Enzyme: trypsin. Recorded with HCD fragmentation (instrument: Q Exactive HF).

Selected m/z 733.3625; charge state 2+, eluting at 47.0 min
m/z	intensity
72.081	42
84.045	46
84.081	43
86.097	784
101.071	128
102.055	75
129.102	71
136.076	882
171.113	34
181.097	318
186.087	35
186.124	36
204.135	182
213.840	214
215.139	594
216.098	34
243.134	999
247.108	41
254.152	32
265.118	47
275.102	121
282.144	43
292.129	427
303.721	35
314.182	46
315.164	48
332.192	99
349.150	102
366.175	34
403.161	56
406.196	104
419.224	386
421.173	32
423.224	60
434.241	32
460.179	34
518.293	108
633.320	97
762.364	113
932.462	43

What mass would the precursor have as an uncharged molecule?
M = (m/z − 1.00728) × 2 = 1464.710 Da.

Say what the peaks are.
imm V = 72.081 | imm E-H2O = 84.045 | imm K-NH3 = 84.081 | imm L/I = 86.097 | imm Q = 101.071 | imm E = 102.055 | y1-H2O = 129.102 | imm Y = 136.076 | int(GI) = 171.113 | int(QG) = 186.087 | y2-H2O = 186.124 | y2 = 204.135 | a2 = 215.139 | int(SQ) = 216.098 | b2 = 243.134 | int(YQ) = 292.129 | y3-H2O = 314.182 | y3-NH3 = 315.164 | y3 = 332.192 | int(YQG) = 349.150 | int(EYQ-H2O) = 403.161 | b3 = 406.196 | y4 = 419.224 | int(EYQ) = 421.173 | y5 = 518.293 | y6 = 633.320 | y7 = 762.364 | y9 = 932.462

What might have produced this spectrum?
1. LEYQGIEDVSQGK, probability 0.99